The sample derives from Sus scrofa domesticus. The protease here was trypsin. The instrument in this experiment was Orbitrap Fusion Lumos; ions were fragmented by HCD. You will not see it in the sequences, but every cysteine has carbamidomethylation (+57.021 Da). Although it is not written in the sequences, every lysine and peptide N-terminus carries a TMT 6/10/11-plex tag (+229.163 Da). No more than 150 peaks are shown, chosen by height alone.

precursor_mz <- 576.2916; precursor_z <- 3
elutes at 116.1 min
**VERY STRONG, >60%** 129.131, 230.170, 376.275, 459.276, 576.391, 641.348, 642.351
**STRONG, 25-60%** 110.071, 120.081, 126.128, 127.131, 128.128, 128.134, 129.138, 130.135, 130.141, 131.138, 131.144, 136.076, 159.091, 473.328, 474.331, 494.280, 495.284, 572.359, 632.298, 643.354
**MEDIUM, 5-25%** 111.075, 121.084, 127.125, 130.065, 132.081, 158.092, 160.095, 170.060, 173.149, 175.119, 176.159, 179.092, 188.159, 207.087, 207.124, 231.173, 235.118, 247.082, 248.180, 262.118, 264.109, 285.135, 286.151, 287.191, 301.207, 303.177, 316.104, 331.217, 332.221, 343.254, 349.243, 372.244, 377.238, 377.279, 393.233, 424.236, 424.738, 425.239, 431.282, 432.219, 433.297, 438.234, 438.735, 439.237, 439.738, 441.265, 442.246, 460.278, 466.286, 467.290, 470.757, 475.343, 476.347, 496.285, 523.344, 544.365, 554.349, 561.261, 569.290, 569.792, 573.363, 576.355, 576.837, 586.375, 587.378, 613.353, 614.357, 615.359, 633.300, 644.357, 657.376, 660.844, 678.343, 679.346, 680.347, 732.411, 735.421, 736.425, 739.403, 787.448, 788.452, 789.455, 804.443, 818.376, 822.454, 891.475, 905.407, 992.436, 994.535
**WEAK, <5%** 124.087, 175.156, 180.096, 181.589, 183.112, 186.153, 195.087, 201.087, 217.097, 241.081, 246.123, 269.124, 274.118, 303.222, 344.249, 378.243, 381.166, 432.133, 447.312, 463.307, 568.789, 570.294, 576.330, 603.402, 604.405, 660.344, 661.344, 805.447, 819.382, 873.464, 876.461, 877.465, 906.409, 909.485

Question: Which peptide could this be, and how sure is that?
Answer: AASIYSSWAEEQR (confident, 99%)

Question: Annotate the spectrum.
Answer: 175.119 [y1+] | 303.177 [y2+] | 432.219 [y3+] | 561.261 [y4+] | 632.298 [y5+] | 818.376 [y6+] | 905.407 [y7+] | 992.436 [y8+] | 301.207 [b1+] | 372.244 [b2+] | 459.276 [b3+] | 572.359 [b4+] | 735.421 [b5+] | 822.454 [b6+] | 909.485 [b7+] | 158.092 [y1-NH3+] | 286.151 [y2-NH3+] | 441.265 [b3-H2O+] | 554.349 [b4-H2O+] | 804.443 [b6-H2O+] | 891.475 [b7-H2O+] | 344.249 [a2+] | 431.282 [a3+] | 544.365 [a4+] | 136.076 [Imm-Y] | 159.091 [Imm-W] | 230.170 [tag ion] | 126.128 [tag reporter] | 127.125 [tag reporter] | 127.131 [tag reporter] | 128.128 [tag reporter] | 128.134 [tag reporter] | 129.131 [tag reporter] | 129.138 [tag reporter] | 130.135 [tag reporter] | 130.141 [tag reporter] | 131.138 [tag reporter] | 131.144 [tag reporter] | 160.095 [Imm-W isotope] | 231.173 [tag ion isotope] | 460.278 [b3+ isotope] | 573.363 [b4+ isotope] | 633.300 [y5+ isotope] | 736.425 [b5+ isotope] | 805.447 [b6-H2O+ isotope] | 819.382 [y6+ isotope] | 906.409 [y7+ isotope]

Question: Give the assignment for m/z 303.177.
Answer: For m/z 303.177, the assignment is y2+: the last 2 residues (QR), charge 1+.

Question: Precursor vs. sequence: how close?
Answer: Theoretical m/z = 576.2914, thus error = +0.3 ppm.

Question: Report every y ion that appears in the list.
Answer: y1, y2, y3, y4, y5, y6, y7 and y8.

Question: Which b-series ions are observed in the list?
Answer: b1, b2, b3, b4, b5, b6 and b7.